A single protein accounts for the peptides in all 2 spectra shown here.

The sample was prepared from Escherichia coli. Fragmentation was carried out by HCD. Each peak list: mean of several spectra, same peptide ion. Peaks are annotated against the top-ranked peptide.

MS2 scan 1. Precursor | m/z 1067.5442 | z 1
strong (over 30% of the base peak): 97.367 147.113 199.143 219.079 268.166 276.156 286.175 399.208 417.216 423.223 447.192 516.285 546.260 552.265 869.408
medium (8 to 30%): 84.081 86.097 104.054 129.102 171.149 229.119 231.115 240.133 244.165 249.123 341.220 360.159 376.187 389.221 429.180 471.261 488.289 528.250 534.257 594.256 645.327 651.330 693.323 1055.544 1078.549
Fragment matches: 147.11 -> y1; 276.16 -> y2; 423.22 -> y3; 552.27 -> y4; 651.33 -> y5; 869.41 -> y7; 199.14 -> b2; 286.18 -> b3; 417.22 -> b4; 516.29 -> b5; 645.33 -> b6; 129.10 -> y1-H2O; 534.26 -> y4-H2O; 399.21 -> b4-H2O; 171.15 -> a2; 389.22 -> a4; 488.29 -> a5; 219.08 -> internal SM; 229.12 -> internal VE; 231.12 -> internal MV; 360.16 -> internal MVE; 376.19 -> internal VEF; 447.19 -> internal SMVE; 84.08 -> imm K-NH3; 104.05 -> imm M
Assignment: VVSMVEFEK
Probability correct: 99%

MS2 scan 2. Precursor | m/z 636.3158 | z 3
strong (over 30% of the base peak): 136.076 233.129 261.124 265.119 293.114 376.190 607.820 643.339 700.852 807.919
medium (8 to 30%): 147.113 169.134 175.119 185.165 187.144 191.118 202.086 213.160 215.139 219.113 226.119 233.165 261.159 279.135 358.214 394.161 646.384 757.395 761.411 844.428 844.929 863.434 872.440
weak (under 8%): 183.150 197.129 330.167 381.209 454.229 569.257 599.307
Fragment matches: 175.12 -> y1; 646.38 -> y5; 761.41 -> y6; 381.21 -> y6++; 607.82 -> y10++; 643.34 -> y11++; 700.85 -> y12++; 757.40 -> y13++; 807.92 -> y14++; 872.44 -> y15++; 293.11 -> b2; 394.16 -> b3; 599.31 -> y10-NH3++; 863.43 -> y15-H2O++; 265.12 -> a2; 187.14 -> internal TI-CO; 197.13 -> internal TI-H2O; 215.14 -> internal TI; 226.12 -> internal PQ; 330.17 -> internal TID; 454.23 -> internal PQID; 569.26 -> internal PQIDD; 136.08 -> imm Y
Assignment: YETIDAPQIDDLMARR
Probability correct: 99%

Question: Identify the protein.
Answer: ATP-dependent zinc metalloprotease FtsH (ftsH, P0AAI3).

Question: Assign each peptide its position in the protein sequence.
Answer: VVSMVEFEK (379-387), YETIDAPQIDDLMARR (581-596).

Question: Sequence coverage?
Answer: They account for 25 of the protein's 644 residues (4%).